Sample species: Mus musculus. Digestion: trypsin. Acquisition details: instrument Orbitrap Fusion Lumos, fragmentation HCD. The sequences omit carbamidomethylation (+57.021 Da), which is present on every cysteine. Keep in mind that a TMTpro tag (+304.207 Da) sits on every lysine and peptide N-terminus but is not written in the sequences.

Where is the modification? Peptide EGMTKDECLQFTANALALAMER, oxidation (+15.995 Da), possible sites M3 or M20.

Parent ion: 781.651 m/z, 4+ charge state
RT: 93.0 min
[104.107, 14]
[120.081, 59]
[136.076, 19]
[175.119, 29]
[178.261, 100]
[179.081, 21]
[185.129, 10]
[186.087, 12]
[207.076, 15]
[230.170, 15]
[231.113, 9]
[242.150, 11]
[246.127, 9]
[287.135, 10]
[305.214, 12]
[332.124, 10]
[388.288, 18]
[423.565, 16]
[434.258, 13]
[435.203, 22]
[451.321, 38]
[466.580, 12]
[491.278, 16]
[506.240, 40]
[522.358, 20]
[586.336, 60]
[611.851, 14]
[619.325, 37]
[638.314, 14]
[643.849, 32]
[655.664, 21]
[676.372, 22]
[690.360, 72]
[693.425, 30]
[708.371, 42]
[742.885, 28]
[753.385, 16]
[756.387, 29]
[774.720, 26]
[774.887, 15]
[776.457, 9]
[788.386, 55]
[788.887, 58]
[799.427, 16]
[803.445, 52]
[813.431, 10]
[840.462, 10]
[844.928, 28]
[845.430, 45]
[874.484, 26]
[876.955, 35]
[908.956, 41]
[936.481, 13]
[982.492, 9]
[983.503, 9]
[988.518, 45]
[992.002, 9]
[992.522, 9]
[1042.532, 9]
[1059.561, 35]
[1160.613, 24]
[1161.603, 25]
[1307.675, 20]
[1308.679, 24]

The signal assigned to b5++ at 586.336, y6 at 690.360 and b8++ at 788.386 is compatible with M3 and not with M20. The peptide is EGM[Oxidation]TKDECLQFTANALALAMER, with the modification on M3.

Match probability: 99%
Annotated peaks: 690.360 is y6, 586.336 is b5++, 120.081 is imm. F, 788.887 is b8++ 13C, 788.386 is b8++, 803.445 is y7, 845.430 is b9++ 13C, 988.518 is y9, 708.371 is b7++, 908.956 is b10++, 506.240 is y4, 619.325 is y5, 1059.561 is y10, 643.849 is b6++, 175.119 is y1, 844.928 is b9++, 874.484 is y8, 1308.679 is y12 13C, 1160.613 is y11, 435.203 is y3, 1307.675 is y12, 491.278 is b2, 638.314 is b3, 434.258 is b1, 186.087 is int. AN, 305.214 is cleaved tag, 242.150 is int. LQ, 287.135 is y2-NH3, 185.129 is int. AL, 1042.532 is y10-NH3, 982.492 is b11++